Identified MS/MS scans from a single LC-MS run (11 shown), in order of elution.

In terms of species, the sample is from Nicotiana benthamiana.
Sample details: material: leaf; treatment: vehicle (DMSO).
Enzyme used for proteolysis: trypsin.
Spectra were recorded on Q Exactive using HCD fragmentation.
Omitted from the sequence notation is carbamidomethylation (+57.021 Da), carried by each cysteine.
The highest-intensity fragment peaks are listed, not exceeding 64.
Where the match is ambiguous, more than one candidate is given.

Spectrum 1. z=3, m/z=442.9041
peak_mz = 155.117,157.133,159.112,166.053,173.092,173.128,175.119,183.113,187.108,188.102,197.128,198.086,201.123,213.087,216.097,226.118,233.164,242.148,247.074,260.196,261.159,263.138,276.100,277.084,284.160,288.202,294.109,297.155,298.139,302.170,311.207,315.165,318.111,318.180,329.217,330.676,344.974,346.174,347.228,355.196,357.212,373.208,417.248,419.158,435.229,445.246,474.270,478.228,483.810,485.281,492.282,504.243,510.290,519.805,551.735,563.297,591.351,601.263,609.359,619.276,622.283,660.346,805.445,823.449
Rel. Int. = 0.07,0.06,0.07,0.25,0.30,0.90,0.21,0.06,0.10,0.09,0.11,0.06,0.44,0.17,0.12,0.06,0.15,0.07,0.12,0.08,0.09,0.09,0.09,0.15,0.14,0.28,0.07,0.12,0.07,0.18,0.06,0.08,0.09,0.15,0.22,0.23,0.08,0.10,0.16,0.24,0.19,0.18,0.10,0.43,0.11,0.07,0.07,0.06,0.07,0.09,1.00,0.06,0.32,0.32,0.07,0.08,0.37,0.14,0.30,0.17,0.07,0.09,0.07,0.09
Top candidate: TVTAMDVVYSLK
Probability correct: 99%
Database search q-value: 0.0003
Fragment assignments: 260.196 y_2, 347.228 y_3, 510.290 y_4, 609.359 y_5, 823.449 y_7, 201.123 b_2, 302.170 b_3, 373.208 b_4, 504.243 b_5, 619.276 b_6, 329.217 y_3-H2O, 492.282 y_4-H2O, 591.351 y_5-H2O, 805.445 y_7-H2O, 183.113 b_2-H2O, 284.160 b_3-H2O, 355.196 b_4-H2O, 601.263 b_6-H2O, 173.128 a_2, 173.092 internal TA, 247.074 internal MD, 263.138 internal VY, 318.111 internal AMD, 419.158 internal TAMD

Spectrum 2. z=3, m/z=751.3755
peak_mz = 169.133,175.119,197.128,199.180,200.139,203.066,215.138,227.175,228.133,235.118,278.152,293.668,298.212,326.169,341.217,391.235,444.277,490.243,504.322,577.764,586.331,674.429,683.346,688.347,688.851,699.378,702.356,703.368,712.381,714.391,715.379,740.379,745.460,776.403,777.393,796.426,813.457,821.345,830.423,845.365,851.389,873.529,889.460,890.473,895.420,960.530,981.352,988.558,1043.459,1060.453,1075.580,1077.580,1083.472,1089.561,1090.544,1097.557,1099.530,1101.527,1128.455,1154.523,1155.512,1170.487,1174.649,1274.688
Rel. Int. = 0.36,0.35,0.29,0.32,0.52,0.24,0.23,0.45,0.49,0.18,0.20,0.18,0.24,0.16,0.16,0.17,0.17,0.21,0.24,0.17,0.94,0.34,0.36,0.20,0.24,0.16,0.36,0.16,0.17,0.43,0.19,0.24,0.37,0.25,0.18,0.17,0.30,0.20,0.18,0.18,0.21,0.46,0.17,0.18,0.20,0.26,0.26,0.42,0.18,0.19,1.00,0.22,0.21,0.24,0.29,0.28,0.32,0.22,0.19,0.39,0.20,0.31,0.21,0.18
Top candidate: SDGTTTAGTASQVSDGAAAVLLMK
Probability correct: 90%
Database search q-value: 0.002
Fragment assignments: 278.152 y_2, 391.235 y_3, 504.322 y_4, 674.429 y_6, 745.460 y_7, 873.529 y_9, 988.558 y_10, 1075.580 y_11, 1174.649 y_12, 203.066 b_2, 845.365 b_10-H2O, 1060.453 b_12-H2O

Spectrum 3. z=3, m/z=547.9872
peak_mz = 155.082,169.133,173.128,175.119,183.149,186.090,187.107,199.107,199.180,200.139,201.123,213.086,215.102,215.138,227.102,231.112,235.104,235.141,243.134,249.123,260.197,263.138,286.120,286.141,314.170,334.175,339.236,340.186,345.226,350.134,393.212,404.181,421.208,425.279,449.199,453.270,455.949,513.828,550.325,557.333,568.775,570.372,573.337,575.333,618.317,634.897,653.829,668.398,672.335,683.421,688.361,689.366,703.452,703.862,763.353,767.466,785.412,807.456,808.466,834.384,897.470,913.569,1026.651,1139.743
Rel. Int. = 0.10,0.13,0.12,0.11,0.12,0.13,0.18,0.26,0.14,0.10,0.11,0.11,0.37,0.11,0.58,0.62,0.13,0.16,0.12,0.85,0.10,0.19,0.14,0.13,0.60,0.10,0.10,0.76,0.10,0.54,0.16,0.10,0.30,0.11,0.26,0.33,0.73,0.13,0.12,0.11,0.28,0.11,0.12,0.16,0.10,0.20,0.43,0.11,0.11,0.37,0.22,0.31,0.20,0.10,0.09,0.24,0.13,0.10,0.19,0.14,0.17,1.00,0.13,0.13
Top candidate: EFPELLPIKESLVK
Probability correct: 90%
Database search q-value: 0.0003
Fragment assignments: 575.333 y_5, 913.569 y_8, 1026.651 y_9, 513.828 y_9++, 1139.743 y_10, 570.372 y_10++, 634.897 y_11++, 683.421 y_12++, 455.949 y_12+++, 215.138 y_4-NH3++, 557.333 y_5-H2O, 249.123 a_2, 339.236 internal PIK, 340.186 internal PEL, 453.270 internal PELL, 550.325 internal PELLP, 668.398 internal PIKESL

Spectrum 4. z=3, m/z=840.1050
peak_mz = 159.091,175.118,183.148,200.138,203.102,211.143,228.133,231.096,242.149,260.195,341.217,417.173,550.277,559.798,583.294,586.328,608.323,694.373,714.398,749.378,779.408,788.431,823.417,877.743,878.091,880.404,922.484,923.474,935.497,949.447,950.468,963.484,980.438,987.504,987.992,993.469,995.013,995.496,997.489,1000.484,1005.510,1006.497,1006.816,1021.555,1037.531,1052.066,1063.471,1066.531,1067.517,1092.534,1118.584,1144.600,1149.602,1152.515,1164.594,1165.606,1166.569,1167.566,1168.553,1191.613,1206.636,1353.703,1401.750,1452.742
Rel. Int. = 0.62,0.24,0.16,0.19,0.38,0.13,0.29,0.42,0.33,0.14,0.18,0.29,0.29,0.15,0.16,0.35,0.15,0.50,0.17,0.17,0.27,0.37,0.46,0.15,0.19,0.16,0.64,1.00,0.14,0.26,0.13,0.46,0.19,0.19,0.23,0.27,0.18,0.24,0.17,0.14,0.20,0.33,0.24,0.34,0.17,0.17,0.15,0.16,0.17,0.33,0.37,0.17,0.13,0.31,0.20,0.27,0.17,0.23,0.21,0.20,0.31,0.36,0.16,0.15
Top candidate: TEWLDGKHVVFGQVVEGYDVIK
Probability correct: 99%
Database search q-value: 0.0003
Fragment assignments: 260.195 y_2, 694.373 y_6, 823.417 y_7, 922.484 y_8, 1021.555 y_9, 1149.602 y_10, 1206.636 y_11, 1353.703 y_12, 995.013 y_18++, 1144.600 y_20++, 231.096 b_2, 417.173 b_3, 1066.531 b_9, 1165.606 b_10, 583.294 b_10++, 749.378 b_13++, 949.447 b_8-H2O, 203.102 a_2, 159.091 imm W

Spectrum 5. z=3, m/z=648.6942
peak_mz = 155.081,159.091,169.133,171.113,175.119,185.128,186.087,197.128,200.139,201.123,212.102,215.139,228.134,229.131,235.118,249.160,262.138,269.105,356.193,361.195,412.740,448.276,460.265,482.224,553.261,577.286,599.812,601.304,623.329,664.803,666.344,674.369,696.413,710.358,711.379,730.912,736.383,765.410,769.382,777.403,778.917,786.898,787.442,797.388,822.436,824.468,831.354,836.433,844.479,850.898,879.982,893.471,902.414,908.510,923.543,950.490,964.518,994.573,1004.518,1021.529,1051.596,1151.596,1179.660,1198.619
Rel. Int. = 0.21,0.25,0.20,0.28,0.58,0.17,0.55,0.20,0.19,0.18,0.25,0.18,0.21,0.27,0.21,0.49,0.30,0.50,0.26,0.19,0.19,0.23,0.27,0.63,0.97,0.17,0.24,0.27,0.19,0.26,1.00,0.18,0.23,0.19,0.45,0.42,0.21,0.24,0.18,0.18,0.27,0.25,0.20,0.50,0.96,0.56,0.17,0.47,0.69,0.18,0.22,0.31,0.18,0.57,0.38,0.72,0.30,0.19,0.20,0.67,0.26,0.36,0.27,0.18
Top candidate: GAGANILRAVAGAGVLAGYDK
Probability correct: 99%
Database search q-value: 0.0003
Fragment assignments: 262.138 y_2, 482.224 y_4, 553.261 y_5, 666.344 y_6, 765.410 y_7, 822.436 y_8, 893.471 y_9, 950.490 y_10, 1021.529 y_11, 674.369 y_14++, 730.912 y_15++, 787.442 y_16++, 844.479 y_17++, 879.982 y_18++, 908.510 y_19++, 186.087 b_3, 824.468 b_9, 412.740 b_9++, 923.543 b_10, 994.573 b_11, 1051.596 b_12, 1179.660 b_14, 696.413 b_16++, 1004.518 y_11-NH3, 171.113 internal AV, 185.128 internal LA, 200.139 internal NI-CO, 228.134 internal NI, 356.193 internal GANI

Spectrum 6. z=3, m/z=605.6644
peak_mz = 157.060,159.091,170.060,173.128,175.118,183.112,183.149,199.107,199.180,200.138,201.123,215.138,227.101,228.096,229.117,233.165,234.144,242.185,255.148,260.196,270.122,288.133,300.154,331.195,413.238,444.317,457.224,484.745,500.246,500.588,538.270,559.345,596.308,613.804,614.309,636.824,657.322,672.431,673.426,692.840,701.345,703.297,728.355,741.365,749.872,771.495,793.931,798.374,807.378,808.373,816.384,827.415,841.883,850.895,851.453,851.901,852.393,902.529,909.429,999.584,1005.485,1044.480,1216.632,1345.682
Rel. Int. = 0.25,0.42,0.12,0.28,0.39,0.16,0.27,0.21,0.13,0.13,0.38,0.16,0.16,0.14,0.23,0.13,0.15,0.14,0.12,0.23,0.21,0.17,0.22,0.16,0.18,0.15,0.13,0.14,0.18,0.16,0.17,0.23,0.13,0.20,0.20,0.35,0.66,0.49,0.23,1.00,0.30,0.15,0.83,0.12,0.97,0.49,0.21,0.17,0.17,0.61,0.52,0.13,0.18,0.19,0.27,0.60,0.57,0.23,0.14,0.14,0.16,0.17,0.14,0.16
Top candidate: IDLKECGPMVLDALIK
Probability correct: 99%
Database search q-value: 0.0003
Fragment assignments: 260.196 y_2, 444.317 y_4, 559.345 y_5, 672.431 y_6, 771.495 y_7, 902.529 y_8, 999.584 y_9, 1216.632 y_11, 1345.682 y_12, 793.931 y_14++, 851.453 y_15++, 229.117 b_2, 816.384 b_7, 457.224 b_8++, 1044.480 b_9, 242.185 y_2-H2O, 741.365 b_6-H2O, 798.374 b_7-H2O, 201.123 a_2, 300.154 internal LDA, 413.238 internal LDAL

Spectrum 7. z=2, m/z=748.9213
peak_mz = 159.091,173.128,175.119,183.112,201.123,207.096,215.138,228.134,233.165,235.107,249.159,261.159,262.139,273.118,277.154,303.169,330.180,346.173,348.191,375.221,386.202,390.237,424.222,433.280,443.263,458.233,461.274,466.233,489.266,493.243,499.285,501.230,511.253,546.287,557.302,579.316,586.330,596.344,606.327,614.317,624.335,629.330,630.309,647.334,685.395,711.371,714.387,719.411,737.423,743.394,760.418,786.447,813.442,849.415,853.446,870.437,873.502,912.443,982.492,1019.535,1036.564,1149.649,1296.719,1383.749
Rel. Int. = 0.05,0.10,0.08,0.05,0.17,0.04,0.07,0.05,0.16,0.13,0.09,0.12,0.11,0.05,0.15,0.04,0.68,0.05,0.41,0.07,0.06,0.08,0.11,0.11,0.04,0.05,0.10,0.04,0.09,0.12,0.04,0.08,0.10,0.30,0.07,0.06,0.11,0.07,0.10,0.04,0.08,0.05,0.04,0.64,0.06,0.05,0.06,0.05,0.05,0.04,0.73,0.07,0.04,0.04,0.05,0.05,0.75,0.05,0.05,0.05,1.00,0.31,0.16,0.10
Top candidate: LSFLYLITGNLDK
Probability correct: 99%
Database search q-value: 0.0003
Fragment assignments: 262.139 y_2, 375.221 y_3, 489.266 y_4, 546.287 y_5, 647.334 y_6, 760.418 y_7, 873.502 y_8, 1036.564 y_9, 1149.649 y_10, 1296.719 y_11, 1383.749 y_12, 201.123 b_2, 348.191 b_3, 461.274 b_4, 624.335 b_5, 737.423 b_6, 629.330 y_6-H2O, 630.309 y_6-NH3, 743.394 y_7-NH3, 1019.535 y_9-NH3, 183.112 b_2-H2O, 330.180 b_3-H2O, 443.263 b_4-H2O, 606.327 b_5-H2O, 719.411 b_6-H2O, 173.128 a_2, 433.280 a_4, 596.344 a_5, 215.138 internal IT, 228.134 internal NL, 233.165 internal FL-CO, 235.107 internal SF, 249.159 internal LY-CO, 261.159 internal FL, 273.118 internal TGN, 277.154 internal LY, 386.202 internal ITGN, 390.237 internal LYL, 424.222 internal FLY, 511.253 internal SFLY

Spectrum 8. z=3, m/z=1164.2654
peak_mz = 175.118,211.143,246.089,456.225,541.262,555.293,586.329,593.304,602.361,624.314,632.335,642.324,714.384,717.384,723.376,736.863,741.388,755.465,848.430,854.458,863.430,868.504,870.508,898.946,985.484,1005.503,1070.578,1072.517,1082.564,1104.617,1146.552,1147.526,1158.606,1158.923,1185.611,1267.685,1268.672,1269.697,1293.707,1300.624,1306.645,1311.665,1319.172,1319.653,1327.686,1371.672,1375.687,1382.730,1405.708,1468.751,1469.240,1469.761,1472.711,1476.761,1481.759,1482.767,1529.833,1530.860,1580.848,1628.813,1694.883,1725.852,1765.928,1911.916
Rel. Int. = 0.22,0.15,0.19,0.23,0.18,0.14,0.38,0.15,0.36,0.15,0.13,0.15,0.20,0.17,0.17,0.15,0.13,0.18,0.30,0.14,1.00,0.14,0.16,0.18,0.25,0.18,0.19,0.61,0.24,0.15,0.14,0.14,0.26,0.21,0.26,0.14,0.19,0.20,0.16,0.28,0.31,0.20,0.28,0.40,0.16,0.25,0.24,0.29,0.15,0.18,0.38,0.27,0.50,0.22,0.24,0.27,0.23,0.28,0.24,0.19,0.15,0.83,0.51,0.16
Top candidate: MNPLVSVLHLYDVVNAPGVTADISHMDTGAVVR
Probability correct: 99%
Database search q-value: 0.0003
Fragment assignments: 175.118 y_1, 602.361 y_6, 717.384 y_7, 848.430 y_8, 985.484 y_9, 1072.517 y_10, 1185.611 y_11, 593.304 y_11++, 1300.624 y_12, 1371.672 y_13, 1472.711 y_14, 736.863 y_14++, 1628.813 y_16, 1725.852 y_17, 863.430 y_17++, 898.946 y_18++, 1005.503 y_20++, 1375.687 y_26++, 1468.751 y_28++, 1082.564 y_31+++, 246.089 b_2, 456.225 b_4, 555.293 b_5, 642.324 b_6, 741.388 b_7, 1104.617 b_10, 1267.685 b_11, 1481.759 b_13, 1580.848 b_14, 1694.883 b_15, 1765.928 b_16, 624.314 b_6-H2O, 723.376 b_7-H2O, 211.143 internal PL, 541.262 internal PGVTAD, 1482.767 b_13 iso1

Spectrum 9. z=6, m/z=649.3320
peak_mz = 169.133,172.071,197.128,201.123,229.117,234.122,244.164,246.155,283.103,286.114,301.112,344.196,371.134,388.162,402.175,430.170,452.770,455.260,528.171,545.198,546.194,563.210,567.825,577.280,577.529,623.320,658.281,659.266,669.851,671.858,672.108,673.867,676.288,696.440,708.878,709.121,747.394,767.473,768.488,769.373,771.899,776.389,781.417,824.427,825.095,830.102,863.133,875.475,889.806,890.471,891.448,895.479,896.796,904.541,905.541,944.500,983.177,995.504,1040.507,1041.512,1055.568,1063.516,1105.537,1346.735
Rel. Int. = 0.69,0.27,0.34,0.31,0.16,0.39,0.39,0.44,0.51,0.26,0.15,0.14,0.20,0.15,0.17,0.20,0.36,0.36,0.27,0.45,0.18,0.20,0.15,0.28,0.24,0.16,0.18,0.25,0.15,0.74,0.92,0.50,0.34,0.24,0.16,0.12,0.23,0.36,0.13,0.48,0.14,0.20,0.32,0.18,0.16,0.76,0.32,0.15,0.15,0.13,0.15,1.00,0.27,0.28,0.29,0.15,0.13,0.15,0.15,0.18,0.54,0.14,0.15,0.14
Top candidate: EGNFDLVGNNFPVFFIRDGMKFPDMVHALKPNPK
Probability correct: 90%
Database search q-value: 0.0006
Fragment assignments: 244.164 y_2, 455.260 y_4, 696.440 y_6, 767.473 y_7, 904.541 y_8, 452.770 y_8++, 567.825 y_10++, 1346.735 y_12, 673.867 y_12++, 747.394 y_13++, 830.102 y_21+++, 863.133 y_22+++, 895.479 y_23+++, 944.500 y_24+++, 301.112 b_3, 563.210 b_5, 676.288 b_6, 1041.512 b_18++, 283.103 b_3-H2O, 430.170 b_4-H2O, 545.198 b_5-H2O, 658.281 b_6-H2O, 659.266 b_6-NH3, 169.133 internal PV-CO, 172.071 internal GN, 197.128 internal PV, 201.123 internal DL-CO, 229.117 internal DL, 286.114 internal GNN, 344.196 internal FPV, 905.541 y_8 iso1

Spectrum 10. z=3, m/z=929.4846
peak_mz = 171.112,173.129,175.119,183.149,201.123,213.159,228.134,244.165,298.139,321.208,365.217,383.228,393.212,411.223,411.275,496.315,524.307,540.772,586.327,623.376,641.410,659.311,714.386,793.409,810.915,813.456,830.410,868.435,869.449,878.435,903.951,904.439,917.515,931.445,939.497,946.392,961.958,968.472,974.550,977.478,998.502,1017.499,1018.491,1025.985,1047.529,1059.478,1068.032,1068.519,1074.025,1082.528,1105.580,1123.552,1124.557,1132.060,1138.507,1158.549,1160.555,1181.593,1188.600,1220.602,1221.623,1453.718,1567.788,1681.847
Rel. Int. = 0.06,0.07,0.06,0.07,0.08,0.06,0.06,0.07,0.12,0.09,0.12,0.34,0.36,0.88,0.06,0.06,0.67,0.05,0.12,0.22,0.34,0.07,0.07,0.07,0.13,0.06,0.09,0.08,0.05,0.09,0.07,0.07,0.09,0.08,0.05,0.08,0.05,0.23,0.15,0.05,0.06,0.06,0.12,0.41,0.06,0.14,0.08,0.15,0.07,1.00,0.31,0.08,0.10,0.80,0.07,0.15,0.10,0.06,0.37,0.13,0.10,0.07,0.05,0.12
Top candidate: [Gln->pyro-Glu]-QVSLLVLDEADRMLDMGFEPQIRK
Probability correct: 90%
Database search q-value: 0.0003
Fragment assignments: 641.410 y_5, 321.208 y_5++, 917.515 y_7, 1105.580 y_9, 1220.602 y_10, 810.915 y_13++, 868.435 y_14++, 903.951 y_15++, 968.472 y_16++, 1025.985 y_17++, 1082.528 y_18++, 1132.060 y_19++, 1188.600 y_20++, 298.139 b_3, 411.223 b_4, 524.307 b_5, 623.376 b_6, 1453.718 b_13, 1681.847 b_15, 1074.025 y_18-NH3++, 1123.552 y_19-NH3++, 393.212 b_4-H2O, 383.228 a_4, 496.315 a_5, 173.129 internal SL-CO, 201.123 internal SL, 213.159 internal LV

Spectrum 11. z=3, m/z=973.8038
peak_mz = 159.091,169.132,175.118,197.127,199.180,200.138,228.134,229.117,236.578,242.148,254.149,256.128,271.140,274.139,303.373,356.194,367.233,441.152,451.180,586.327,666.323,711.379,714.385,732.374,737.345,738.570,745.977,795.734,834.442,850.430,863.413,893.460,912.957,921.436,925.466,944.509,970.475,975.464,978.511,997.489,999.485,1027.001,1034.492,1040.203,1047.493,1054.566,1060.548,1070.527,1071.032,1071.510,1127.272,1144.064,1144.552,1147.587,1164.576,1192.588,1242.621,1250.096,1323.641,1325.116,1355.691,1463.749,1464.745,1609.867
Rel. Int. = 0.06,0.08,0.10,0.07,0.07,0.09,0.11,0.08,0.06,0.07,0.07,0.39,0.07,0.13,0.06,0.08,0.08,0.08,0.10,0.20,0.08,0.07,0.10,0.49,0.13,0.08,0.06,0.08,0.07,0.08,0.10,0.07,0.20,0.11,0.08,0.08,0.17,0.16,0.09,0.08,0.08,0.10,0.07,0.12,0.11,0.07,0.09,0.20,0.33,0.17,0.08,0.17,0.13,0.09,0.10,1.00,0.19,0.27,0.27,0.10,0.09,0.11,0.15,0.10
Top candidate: SSVFDPFSIDVFDPFRELGFPGSNSR
Probability correct: 90%
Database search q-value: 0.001
Fragment assignments: 175.118 y_1, 1463.749 y_13, 732.374 y_13++, 863.413 y_15++, 912.957 y_16++, 970.475 y_17++, 1027.001 y_18++, 1070.527 y_19++, 1144.064 y_20++, 1192.588 y_21++, 1250.096 y_22++, 1323.641 y_23++, 274.139 b_3, 256.128 b_3-H2O, 229.117 internal ID, 1071.032 y_19++ iso1, 1464.745 y_13 iso1